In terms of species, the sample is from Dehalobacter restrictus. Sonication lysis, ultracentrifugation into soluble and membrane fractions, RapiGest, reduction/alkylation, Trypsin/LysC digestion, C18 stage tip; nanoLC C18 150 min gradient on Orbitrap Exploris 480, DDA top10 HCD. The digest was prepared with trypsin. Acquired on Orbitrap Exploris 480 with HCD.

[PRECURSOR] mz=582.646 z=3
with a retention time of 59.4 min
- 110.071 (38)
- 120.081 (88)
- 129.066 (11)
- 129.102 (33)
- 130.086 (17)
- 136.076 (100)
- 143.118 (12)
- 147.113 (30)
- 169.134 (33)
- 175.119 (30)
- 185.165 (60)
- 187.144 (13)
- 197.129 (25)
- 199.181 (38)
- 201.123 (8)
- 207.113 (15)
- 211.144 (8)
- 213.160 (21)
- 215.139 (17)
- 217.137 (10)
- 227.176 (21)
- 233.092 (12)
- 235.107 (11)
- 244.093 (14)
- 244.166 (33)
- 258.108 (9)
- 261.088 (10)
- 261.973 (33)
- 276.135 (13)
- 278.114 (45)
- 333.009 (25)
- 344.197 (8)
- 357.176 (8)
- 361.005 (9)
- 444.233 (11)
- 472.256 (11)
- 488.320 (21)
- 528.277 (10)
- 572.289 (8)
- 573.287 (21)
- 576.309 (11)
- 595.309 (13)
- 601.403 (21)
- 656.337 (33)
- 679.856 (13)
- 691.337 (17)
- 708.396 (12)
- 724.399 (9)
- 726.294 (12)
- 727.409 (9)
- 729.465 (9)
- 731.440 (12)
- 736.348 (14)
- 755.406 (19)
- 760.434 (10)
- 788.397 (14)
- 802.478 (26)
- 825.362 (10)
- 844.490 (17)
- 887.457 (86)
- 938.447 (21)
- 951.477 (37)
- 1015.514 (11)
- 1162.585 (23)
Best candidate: RLEEQVM[+15.9949]DQLSLLR (0.90)
Explained intensity: 12%; Organism: Dehalobacter restrictus; Neutral mass: 1744.916 Da; Order not fixed by the main ion series: R1-E4, S11-L13
Peak labels: y1 = 175.12 | y4 = 488.32 | b4 = 528.28 | y5 = 601.40 | b5 = 656.34 | a6 = 727.41 | y6 = 729.47 | b6 = 755.41 | y7 = 844.49